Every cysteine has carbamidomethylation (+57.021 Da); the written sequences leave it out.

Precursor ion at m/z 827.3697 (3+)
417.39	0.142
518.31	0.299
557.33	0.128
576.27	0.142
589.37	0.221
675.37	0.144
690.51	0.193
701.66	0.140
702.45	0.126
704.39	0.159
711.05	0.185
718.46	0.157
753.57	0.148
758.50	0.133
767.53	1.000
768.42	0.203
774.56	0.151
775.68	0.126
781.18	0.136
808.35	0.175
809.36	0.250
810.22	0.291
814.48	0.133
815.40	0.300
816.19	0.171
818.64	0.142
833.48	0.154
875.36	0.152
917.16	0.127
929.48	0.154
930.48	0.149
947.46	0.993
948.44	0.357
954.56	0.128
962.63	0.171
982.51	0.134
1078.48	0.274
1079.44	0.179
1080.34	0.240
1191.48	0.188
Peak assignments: y(4)+ at 518.31 | y(5)+ at 589.37 | y(6)+ at 718.46 | y(7)+ at 833.48 | y(8)+ at 947.46 | y(16)++ at 962.63 | b(5)+ at 557.33 | b(6)+ at 704.39 | b(9)+ at 1078.48 | b(10)+ at 1191.48 | b(12)++ at 711.05 | b(13)++ at 767.53 | y(8)-H2O+ at 929.48 | b(13)-H2O++ at 758.50 | y(3)+ or y(7)++ at 417.39 | y(7)-H2O+ or b(14)-H2O++ at 815.40 | y(8)+ isotope at 948.44 | b(9)+ isotope at 1079.44
Likeliest peptide: ELAGWM[Oxidation]CDVLDNINDEATIER 0.99
Modified residues: oxidation on M6 | Theoretical neutral mass: 2479.0995 Da | Matched intensity: 59% | Bond coverage: 10 of 20 | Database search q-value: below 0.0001 | Order taken from the database: E1-W5, C7-V9, D11-N12, T18-R21

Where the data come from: Protein cleavage by trypsin. Note that the instrument was LTQ Orbitrap Velos. Low-resolution MS/MS; allow 0.5 m/z on fragment masses.